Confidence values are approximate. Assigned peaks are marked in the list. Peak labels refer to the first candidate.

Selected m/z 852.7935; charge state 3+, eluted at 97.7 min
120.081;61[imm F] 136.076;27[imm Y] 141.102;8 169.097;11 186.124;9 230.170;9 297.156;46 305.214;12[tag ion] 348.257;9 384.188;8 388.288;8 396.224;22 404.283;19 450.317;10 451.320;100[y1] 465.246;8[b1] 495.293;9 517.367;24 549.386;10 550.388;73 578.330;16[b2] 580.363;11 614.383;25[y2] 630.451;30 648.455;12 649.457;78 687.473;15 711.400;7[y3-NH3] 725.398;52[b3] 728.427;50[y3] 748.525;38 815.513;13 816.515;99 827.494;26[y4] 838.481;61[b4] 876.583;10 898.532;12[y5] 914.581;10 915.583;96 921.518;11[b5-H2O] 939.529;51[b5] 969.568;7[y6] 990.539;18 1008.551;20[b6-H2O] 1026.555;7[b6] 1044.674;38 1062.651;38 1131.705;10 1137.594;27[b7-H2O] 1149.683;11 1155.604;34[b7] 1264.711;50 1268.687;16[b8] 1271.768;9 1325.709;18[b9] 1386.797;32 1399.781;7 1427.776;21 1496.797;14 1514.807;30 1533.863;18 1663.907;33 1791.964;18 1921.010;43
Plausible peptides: {"(+304.21)-C(+57.02)LFLTSELGFDAAVNYK(+304.21)": "99%"}
PTMs: a TMTpro tag on the N-terminus, carbamidomethylation on C1 and a TMTpro tag on K17
Theoretical neutral mass: 2555.3591 Da
Precursor mass error: -0.2 ppm
Share of listed intensity explained: 38%
Backbone bonds with an ion: 15 of 16
Order not shown by the fragments: F10-D11

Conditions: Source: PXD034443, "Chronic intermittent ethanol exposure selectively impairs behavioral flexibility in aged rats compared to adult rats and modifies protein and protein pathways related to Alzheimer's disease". The analysed material came from Rattus norvegicus. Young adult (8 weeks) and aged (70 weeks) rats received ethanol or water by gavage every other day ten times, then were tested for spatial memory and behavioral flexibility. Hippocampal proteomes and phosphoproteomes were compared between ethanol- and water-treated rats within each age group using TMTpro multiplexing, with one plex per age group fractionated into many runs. Sample details: material: hippocampus; time: aged (70 weeks old at start); tmt mix: ethanol gavage and water gavage rats; fraction: 12. Proteins were digested with trypsin. MS instrument: Q Exactive HF.